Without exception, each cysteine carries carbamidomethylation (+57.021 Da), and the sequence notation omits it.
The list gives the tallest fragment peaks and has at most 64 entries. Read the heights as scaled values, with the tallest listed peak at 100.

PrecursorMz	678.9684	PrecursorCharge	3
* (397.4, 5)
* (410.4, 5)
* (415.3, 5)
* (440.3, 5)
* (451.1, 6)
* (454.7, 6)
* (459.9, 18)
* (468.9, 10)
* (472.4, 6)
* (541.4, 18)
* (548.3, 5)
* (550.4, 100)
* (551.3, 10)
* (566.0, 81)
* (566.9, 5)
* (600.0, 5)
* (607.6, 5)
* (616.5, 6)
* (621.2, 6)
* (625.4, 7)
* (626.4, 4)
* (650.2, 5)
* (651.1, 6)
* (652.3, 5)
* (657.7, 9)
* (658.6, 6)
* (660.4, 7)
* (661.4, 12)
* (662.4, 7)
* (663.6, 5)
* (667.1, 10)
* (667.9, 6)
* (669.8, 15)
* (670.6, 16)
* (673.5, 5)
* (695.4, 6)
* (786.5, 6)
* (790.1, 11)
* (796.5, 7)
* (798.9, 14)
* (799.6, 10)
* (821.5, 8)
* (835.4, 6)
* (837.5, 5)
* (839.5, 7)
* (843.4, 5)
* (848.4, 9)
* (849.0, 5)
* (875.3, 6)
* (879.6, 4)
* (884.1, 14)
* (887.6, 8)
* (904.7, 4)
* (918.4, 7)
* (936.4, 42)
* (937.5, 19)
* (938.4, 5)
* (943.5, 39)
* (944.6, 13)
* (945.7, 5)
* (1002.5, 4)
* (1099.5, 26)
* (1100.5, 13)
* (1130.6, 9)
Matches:
- M[Oxidation]SCGHFTVPDTLFDYTK | 98%
Modified residues: oxidation on M1
Elemental formula: C90H131N21O29S2
Calculated mass: 2033.8863 Da
Mass error: -1.4 ppm
Explained intensity: 47%
Cleavages seen: 4 of 16
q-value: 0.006
Taxon: Magallana gigas
Residues the ladder does not order: M1-T7, D10-T11, L12-K17
Peaks accounted for: b8-H2O^2 (459.9); b8^2 (468.9); y9-H2O^2 (541.4); y9^2 (550.4); b10-H2O^2 (566.0); y10^2 (600.0); b11^2 (625.4); y6 (786.5); b7 (837.5); b8 (936.4); b8 isotope (937.5); y8 (1002.5); y9 (1099.5); y9 isotope (1100.5)

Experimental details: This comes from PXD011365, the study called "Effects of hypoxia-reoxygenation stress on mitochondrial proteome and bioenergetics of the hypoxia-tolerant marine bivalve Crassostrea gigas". Organism: Magallana gigas. The sample: material: gill mitochondria; extract: phosphoprotein-enriched mitochondrial proteins. enzyme=trypsin. Fragment masses are of low resolution, good to about 0.5 m/z.